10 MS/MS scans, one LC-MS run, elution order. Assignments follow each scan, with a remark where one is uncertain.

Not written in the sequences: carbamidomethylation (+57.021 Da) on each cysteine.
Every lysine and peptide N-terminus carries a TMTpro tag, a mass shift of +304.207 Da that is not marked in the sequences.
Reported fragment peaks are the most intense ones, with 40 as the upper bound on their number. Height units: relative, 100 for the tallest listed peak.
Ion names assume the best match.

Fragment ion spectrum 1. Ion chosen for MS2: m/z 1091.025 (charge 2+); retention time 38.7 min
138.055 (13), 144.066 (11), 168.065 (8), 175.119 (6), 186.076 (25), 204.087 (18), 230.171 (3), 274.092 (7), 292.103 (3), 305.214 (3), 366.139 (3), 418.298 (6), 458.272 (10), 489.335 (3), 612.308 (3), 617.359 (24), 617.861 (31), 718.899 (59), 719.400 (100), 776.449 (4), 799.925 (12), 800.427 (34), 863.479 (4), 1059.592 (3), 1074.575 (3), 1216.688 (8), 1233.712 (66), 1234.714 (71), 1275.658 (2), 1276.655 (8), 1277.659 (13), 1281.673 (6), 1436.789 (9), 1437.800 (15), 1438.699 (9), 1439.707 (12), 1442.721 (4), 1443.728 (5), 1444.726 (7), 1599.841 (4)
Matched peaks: 175.12 y1+ +R | 458.27 y4+ +SPV | 418.30 b1+ +L | 489.34 b2+ +A | 776.45 b5+ +GTE | 863.48 b6+ +S | 1059.59 b8+ +PV | 138.06 HexNAc fragment oxonium | 144.07 HexNAc fragment oxonium | 168.07 HexNAc-2H2O oxonium | 186.08 HexNAc-H2O oxonium | 204.09 HexNAc oxonium | 274.09 NeuAc-H2O oxonium | 292.10 NeuAc oxonium | 366.14 HexHexNAc oxonium | 617.36 Y0++ | 718.90 Y1++ | 1233.71 Y0+ | 1436.79 Y1+ | 305.21 cleaved tag | 617.86 Y0++ isotope | 719.40 Y1++ isotope | 1234.71 Y0+ isotope
Suggested sequence: LAGTESPVR plus O-linked sugar of composition HexNAc1Hex1NeuAc2 (+947.323 Da), site not determined [0.90]

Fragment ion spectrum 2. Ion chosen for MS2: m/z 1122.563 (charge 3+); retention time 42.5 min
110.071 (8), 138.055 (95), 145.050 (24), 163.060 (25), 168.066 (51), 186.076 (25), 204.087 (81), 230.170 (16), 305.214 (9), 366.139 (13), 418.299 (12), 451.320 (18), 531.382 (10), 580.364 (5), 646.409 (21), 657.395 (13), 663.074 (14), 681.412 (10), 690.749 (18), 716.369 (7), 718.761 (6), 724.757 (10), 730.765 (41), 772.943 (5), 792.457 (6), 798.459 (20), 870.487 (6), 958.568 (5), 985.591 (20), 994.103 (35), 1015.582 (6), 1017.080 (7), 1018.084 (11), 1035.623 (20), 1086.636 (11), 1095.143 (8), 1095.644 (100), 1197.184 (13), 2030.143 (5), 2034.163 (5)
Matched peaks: 451.32 y1+ +K | 580.36 y2+ +E | 681.41 y3+ +T | 418.30 b1+ +L | 531.38 b2+ +I | 646.41 b3+ +D | 138.06 HexNAc fragment oxonium | 168.07 HexNAc-2H2O oxonium | 186.08 HexNAc-H2O oxonium | 204.09 HexNAc oxonium | 366.14 HexHexNAc oxonium | 663.07 Y0+++ | 730.77 Y1+++ | 798.46 Y2+++ | 994.10 Y0++ | 1095.64 Y1++ | 1197.18 Y2++ | 305.21 cleaved tag
Suggested sequence: LIDNN[Glycan:HexNAc2Hex6]KTEK [0.90]

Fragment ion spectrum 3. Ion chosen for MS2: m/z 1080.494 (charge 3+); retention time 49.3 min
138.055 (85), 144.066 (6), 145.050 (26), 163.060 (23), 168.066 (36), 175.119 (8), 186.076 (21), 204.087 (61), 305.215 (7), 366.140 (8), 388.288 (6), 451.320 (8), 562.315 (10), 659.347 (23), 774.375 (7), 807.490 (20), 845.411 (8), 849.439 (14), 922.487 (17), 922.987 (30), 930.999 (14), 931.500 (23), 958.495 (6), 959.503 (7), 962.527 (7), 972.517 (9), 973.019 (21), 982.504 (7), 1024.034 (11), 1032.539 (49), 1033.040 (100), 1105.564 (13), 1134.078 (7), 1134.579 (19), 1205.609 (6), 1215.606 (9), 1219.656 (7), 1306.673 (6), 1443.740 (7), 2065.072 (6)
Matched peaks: 175.12 y1+ +R | 659.35 y5+ | 774.38 y6+ +D | 845.41 y7+ +A | 958.50 y8+ +L | 1105.56 y9+ +F | 138.06 HexNAc fragment oxonium | 144.07 HexNAc fragment oxonium | 168.07 HexNAc-2H2O oxonium | 186.08 HexNAc-H2O oxonium | 204.09 HexNAc oxonium | 366.14 HexHexNAc oxonium | 931.00 Y0++ | 1032.54 Y1++ | 1134.08 Y2++ | 305.22 cleaved tag | 931.50 Y0++ isotope | 959.50 y8+ isotope | 1033.04 Y1++ isotope
Suggested sequence: NHSIFLADINQER, glycosylated (about 1378 Da of glycan, composition uncertain) [0.90]

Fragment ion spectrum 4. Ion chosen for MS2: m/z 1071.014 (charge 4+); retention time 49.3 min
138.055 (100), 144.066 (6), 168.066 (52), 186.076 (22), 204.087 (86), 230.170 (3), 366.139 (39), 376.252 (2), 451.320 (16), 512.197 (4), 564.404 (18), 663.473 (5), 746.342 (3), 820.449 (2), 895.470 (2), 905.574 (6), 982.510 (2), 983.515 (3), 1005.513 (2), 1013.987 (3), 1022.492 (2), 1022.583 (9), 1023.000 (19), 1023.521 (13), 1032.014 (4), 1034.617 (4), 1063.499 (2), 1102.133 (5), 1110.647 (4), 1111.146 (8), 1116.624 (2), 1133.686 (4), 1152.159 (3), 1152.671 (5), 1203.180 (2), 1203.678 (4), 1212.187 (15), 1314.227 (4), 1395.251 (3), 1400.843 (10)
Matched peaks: 451.32 y1+ +K | 564.40 y2+ +L | 663.47 y3+ +V | 905.57 y6+ +GGQ | 1034.62 y7+ +E | 1133.69 y8+ +V | 1400.84 y11+ +PGI | 376.25 b1+ +A | 820.45 b5+ | 138.06 HexNAc fragment oxonium | 144.07 HexNAc fragment oxonium | 168.07 HexNAc-2H2O oxonium | 186.08 HexNAc-H2O oxonium | 204.09 HexNAc oxonium | 366.14 HexHexNAc oxonium | 512.20 HexHexNAcFuc oxonium | 1110.65 Y0++ | 1212.19 Y1++ | 1111.15 Y0++ isotope
Suggested sequence: ANTTQPGIVEGGQVLK with an N-glycan of about 2061 Da, composition not settled [0.90]

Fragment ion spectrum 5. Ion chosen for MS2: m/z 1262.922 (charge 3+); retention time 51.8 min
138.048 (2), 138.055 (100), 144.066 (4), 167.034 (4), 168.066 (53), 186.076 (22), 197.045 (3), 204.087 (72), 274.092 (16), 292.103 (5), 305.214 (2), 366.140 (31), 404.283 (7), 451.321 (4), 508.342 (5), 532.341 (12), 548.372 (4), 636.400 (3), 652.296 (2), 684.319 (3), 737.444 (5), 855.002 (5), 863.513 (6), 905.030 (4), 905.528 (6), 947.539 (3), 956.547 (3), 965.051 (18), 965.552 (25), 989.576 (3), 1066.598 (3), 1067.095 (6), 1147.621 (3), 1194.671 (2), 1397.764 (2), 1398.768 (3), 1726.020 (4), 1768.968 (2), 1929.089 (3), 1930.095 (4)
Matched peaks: 451.32 y1+ +K | 508.34 y2+ +G | 636.40 y3+ +Q | 737.44 y4+ +T | 1194.67 y8+ | 404.28 b1+ +V | 532.34 b2+ +Q | 989.58 b6+ | 138.06 HexNAc fragment oxonium | 144.07 HexNAc fragment oxonium | 168.07 HexNAc-2H2O oxonium | 186.08 HexNAc-H2O oxonium | 204.09 HexNAc oxonium | 366.14 HexHexNAc oxonium | 863.51 Y0++ | 965.05 Y1++ | 1066.60 Y2++ | 1147.62 Y3++ | 1726.02 Y0+ | 1929.09 Y1+ | 305.21 cleaved tag | 965.55 Y1++ isotope | 1067.10 Y2++ isotope | 1930.10 Y1+ isotope
Suggested sequence: VQPFNVTQGK with an N-glycan of about 2061 Da, composition not settled [0.90]

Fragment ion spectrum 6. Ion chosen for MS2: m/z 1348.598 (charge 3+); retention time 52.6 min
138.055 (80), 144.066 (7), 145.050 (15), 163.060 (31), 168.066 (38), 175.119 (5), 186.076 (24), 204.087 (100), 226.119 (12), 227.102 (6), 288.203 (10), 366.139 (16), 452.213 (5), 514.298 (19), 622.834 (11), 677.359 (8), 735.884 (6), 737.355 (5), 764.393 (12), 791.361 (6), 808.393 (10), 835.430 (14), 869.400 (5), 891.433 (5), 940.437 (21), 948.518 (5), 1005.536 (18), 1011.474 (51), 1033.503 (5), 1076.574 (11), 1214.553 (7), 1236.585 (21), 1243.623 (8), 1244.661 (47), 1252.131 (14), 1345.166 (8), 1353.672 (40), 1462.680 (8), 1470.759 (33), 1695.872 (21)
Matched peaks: 175.12 y1+ +R | 288.20 y2+ +L | 514.30 y4+ +PE | 677.36 y5+ +Y | 764.39 y6+ +S | 835.43 y7+ +A | 948.52 y8+ +L | 1005.54 y9+ +G | 1076.57 y10+ +A | 1244.66 y12+ +PA | 622.83 y12++ | 1470.76 y14+ +PE | 735.88 y14++ | 1695.87 y16+ +PQ | 737.36 b4+ | 808.39 b5+ +A | 1033.50 b7+ +PQ | 791.36 b5-NH3+ | 138.06 HexNAc fragment oxonium | 144.07 HexNAc fragment oxonium | 168.07 HexNAc-2H2O oxonium | 186.08 HexNAc-H2O oxonium | 204.09 HexNAc oxonium | 366.14 HexHexNAc oxonium | 1252.13 Y0++ | 1353.67 Y1++ | 226.12 int PQ | 227.10 int PE | 452.21 int PQPE
Suggested sequence: N[Glycan:HexNAc2Hex7]CSAAPQPEPAAGLASYPELR [0.90]

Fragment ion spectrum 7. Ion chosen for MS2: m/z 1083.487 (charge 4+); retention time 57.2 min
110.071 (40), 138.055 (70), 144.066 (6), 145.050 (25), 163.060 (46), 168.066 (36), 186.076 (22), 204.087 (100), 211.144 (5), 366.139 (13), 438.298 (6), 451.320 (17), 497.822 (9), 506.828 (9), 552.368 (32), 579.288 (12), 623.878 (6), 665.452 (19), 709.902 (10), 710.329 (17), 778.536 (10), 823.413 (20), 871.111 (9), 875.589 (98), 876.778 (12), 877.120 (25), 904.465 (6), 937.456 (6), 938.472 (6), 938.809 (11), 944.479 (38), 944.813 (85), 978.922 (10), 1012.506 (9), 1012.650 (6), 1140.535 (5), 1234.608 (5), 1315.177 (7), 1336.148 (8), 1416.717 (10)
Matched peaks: 451.32 y1+ +K | 552.37 y2+ +T | 665.45 y3+ +I | 778.54 y4+ +L | 875.59 y5+ +P | 438.30 y5++ | 1012.65 y6+ +H | 506.83 y6++ | 623.88 y8++ +SF | 709.90 y10++ +GD | 579.29 b2+ +CN | 710.33 b3+ +M | 823.41 b4+ +I | 937.46 b5+ +N | 497.82 y6-H2O++ | 138.06 HexNAc fragment oxonium | 144.07 HexNAc fragment oxonium | 168.07 HexNAc-2H2O oxonium | 186.08 HexNAc-H2O oxonium | 204.09 HexNAc oxonium | 366.14 HexHexNAc oxonium | 876.78 Y0+++ | 944.48 Y1+++ | 211.14 int PL | 110.07 immonium H | 877.12 Y0+++ isotope | 944.81 Y1+++ isotope
Suggested sequence: CNMIN[Glycan:HexNAc2Hex8]GTDGDSFHPLITK [0.90]

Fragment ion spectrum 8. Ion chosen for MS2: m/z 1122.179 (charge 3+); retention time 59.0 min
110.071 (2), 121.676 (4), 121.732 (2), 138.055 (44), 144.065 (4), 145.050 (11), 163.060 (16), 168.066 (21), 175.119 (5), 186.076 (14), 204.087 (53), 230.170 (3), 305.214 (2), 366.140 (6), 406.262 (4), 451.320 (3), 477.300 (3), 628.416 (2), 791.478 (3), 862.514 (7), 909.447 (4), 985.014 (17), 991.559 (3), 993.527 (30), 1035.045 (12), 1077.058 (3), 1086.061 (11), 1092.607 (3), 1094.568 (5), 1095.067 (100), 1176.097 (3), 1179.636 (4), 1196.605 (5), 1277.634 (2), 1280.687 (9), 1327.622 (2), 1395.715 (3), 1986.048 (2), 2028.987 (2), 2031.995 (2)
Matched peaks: 175.12 y1+ +R | 628.42 y5+ | 791.48 y6+ +Y | 862.51 y7+ +A | 991.56 y8+ +E | 1092.61 y9+ +T | 1179.64 y10+ +S | 1280.69 y11+ +T | 1395.72 y12+ +D | 406.26 b1+ +T | 477.30 b2+ +A | 138.06 HexNAc fragment oxonium | 144.07 HexNAc fragment oxonium | 168.07 HexNAc-2H2O oxonium | 186.08 HexNAc-H2O oxonium | 204.09 HexNAc oxonium | 366.14 HexHexNAc oxonium | 993.53 Y0++ | 1095.07 Y1++ | 1196.61 Y2++ | 1277.63 Y3++ | 1986.05 Y0+ | 305.21 cleaved tag
Suggested sequence: TAN[Glycan:HexNAc2Hex6]DTSTEAYNLLLR [0.90]

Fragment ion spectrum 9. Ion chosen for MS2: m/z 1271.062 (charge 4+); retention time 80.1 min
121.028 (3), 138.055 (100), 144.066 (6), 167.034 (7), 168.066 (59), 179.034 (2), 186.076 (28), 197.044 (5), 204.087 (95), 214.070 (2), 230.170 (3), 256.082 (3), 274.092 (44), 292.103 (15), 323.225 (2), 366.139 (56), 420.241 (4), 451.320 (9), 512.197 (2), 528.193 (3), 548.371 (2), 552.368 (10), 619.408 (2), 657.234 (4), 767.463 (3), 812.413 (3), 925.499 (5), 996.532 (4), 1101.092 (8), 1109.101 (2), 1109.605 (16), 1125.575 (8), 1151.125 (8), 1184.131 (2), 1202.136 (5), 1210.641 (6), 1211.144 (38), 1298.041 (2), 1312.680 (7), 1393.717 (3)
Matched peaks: 451.32 y1+ +K | 552.37 y2+ +T | 420.24 b1+ +D | 812.41 b5+ | 925.50 b6+ +L | 996.53 b7+ +A | 1125.58 b8+ +E | 138.06 HexNAc fragment oxonium | 144.07 HexNAc fragment oxonium | 168.07 HexNAc-2H2O oxonium | 186.08 HexNAc-H2O oxonium | 204.09 HexNAc oxonium | 274.09 NeuAc-H2O oxonium | 292.10 NeuAc oxonium | 366.14 HexHexNAc oxonium | 512.20 HexHexNAcFuc oxonium | 528.19 Hex2HexNAc oxonium | 657.23 HexHexNAcNeuAc oxonium | 1109.61 Y0++ | 1211.14 Y1++ | 1312.68 Y2++ | 1393.72 Y3++
Suggested sequence: DASSFLAEWQNITK with an N-glycan of about 2862 Da, composition not settled, taking the precursor as the M+1 isotope peak [0.90]

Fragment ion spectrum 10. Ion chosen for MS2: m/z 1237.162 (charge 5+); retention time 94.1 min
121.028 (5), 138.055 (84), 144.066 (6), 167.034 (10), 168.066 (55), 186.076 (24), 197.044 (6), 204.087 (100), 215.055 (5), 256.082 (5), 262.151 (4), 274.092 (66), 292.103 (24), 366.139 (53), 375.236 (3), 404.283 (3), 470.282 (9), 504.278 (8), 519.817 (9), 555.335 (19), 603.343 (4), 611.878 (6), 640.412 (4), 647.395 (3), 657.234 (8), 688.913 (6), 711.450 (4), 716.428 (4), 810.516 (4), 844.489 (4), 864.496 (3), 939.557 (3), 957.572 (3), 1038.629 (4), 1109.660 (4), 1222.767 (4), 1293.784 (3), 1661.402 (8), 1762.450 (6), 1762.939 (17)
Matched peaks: none
Suggested sequence: not identified

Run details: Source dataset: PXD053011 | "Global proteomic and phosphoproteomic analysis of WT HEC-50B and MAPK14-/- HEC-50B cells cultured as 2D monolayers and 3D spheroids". Sample: Homo sapiens. CSK lysis, reduction/alkylation, LysC/trypsin digestion, TMTpro 16plex labelling, pooling, high pH reversed-phase fractionation, Fe-NTA phosphopeptide enrichment; nanoLC on Aurora C18, 100 min gradient, Orbitrap Exploris 480 turboTMTpro, HCD. Experimental condition: strain: HEC-50B; material: cells; time: 12 days culture; extract: phosphopeptides (Fe-NTA enrichment); mixed conditions: wild type and MAPK14 knockout, 2D monolayer and 3D spheroid; fraction: 2. Digestion was done with trypsin. Fragment spectra were generated by HCD and measured on Orbitrap Exploris 480.